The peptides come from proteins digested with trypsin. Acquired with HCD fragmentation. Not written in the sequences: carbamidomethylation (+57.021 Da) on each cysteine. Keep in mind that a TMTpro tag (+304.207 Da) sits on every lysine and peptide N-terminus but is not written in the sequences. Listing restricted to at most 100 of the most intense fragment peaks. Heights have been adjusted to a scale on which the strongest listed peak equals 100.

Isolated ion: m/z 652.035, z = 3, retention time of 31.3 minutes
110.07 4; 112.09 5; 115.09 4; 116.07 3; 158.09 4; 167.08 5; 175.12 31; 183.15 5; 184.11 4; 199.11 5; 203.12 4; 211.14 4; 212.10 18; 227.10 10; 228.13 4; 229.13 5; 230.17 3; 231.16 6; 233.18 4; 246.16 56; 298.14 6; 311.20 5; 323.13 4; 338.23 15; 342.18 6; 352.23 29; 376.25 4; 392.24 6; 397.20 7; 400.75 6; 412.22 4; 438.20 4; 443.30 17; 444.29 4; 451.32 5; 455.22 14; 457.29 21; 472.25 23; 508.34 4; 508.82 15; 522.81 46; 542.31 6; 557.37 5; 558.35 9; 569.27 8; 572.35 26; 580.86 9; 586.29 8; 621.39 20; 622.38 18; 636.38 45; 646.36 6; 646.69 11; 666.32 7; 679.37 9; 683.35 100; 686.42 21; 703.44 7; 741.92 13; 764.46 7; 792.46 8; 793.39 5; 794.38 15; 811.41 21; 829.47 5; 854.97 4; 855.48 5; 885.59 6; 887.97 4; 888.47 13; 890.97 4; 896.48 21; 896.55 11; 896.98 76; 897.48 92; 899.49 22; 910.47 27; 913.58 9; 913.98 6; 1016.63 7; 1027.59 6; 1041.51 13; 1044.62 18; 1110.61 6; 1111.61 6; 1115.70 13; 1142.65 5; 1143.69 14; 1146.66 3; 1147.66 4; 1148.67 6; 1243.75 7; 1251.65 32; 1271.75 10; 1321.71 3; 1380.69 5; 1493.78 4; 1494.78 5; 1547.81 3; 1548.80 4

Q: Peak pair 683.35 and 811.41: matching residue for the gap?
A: gap=128.06; residue=glutamine (Q); residue mass=128.06

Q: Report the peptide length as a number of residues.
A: 14 residues in total.

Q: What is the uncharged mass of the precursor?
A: (m/z − 1.00728) × 3 = 1953.083 Da.

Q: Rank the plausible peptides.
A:
* RLEPLMVQPNPEAR, very high

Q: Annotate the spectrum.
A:
175.12,y1
246.16,y2
472.25,y4
586.29,y5
683.35,y6
342.18,y6^2
811.41,y7
910.47,y8
1041.51,y9
1251.65,y11
1380.69,y12
1493.78,y13
231.16,b1^2
703.44,b3
352.23,b3^2
400.75,b4^2
913.58,b5
457.29,b5^2
1044.62,b6
522.81,b6^2
1143.69,b7
572.35,b7^2
1271.75,b8
636.38,b8^2
741.92,b10^2
854.97,b12^2
158.09,y1-NH3
229.13,y2-NH3
455.22,y4-NH3
569.27,y5-NH3
666.32,y6-NH3
793.39,y7-H2O
794.38,y7-NH3
397.20,y7-H2O^2
557.37,b2-NH3
686.42,b3-NH3
392.24,b4-NH3^2
896.55,b5-NH3
1027.59,b6-NH3
885.59,a5
1016.63,a6
1115.70,a7
1243.75,a8
646.36,p-NH3^3
183.15,int(PL-CO)
184.11,int(PN-CO)
199.11,int(EP-CO)
211.14,int(PL)
212.10,int(PN)
227.10,int(EP)
228.13,int(VQ)
298.14,int(PEA)
438.20,int(PNPE)
112.09,Imm-R-NH3
646.69,p-NH3^3 isotope
855.48,b12^2 isotope
1494.78,y13 isotope

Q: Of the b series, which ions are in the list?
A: b1, b3, b4, b5, b6, b7, b8, b10 and b12.

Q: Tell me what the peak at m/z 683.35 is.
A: The ion y6 accounts for m/z 683.35: the last 6 residues (PNPEAR), charge 1+.

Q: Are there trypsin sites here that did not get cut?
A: Yes: after R1 (1 in all).